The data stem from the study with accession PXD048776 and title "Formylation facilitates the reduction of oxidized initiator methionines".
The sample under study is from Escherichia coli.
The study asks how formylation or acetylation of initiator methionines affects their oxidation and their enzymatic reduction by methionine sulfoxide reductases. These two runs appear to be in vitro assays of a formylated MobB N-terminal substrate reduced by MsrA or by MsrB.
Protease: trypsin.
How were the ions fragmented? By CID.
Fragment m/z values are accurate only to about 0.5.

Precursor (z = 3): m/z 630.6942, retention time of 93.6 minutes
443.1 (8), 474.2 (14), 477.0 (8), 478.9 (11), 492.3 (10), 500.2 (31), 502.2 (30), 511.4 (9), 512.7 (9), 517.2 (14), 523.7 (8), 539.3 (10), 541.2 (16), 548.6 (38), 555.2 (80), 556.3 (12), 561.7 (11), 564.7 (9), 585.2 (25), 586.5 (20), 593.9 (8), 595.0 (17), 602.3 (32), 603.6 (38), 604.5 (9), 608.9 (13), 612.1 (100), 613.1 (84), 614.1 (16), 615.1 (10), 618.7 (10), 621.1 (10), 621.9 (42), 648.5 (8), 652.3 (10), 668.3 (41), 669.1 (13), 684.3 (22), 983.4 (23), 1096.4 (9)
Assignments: 668.3: y6, 603.6: y11 2+, 684.3: b7, 612.1: b12 2+
Proposed peptide: PGTTITIPSQLLLPDAPR - 60%; else none of these - 40%